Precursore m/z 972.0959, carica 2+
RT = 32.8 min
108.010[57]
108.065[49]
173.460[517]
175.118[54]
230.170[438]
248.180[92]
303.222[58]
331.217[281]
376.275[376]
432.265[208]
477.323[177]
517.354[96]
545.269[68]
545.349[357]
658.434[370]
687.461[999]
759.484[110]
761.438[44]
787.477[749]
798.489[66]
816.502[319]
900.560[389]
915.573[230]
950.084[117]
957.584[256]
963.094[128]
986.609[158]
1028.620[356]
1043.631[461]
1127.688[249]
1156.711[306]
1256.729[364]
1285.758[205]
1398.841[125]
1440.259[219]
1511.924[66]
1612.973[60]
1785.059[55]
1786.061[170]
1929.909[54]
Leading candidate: [TMT6plex]-TTLLELGAVEPLTK[TMT6plex], firm, 99%
Matched intensity: 84%
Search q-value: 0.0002
Organism: Homo sapiens
Neutral mass: 1942.177 Da
Fragment annotation: 376.275 -> y1, 477.323 -> y2, 687.461 -> y4, 816.502 -> y5, 915.573 -> y6, 986.609 -> y7, 1043.631 -> y8, 1156.711 -> y9, 1285.758 -> y10, 1398.841 -> y11, 1511.924 -> y12, 1612.973 -> y13, 331.217 -> b1, 432.265 -> b2, 545.349 -> b3, 658.434 -> b4, 787.477 -> b5, 900.560 -> b6, 957.584 -> b7, 1028.620 -> b8, 1127.688 -> b9, 1256.729 -> b10, 798.489 -> y5-H2O, 303.222 -> a1, 517.354 -> a3, 759.484 -> a5, 963.094 -> p-H2O++, 230.170 -> whole tag

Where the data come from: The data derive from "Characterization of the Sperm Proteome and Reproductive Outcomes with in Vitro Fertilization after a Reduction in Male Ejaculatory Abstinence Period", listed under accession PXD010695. The sample comes from Homo sapiens. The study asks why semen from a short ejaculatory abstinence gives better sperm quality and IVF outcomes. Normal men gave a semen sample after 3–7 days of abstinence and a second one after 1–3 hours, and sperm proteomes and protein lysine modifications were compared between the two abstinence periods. Experimental condition: material: sperm from semen; clinical group: normal. The digestion used trypsin. Fragmentation by HCD; spectra measured on Orbitrap Fusion.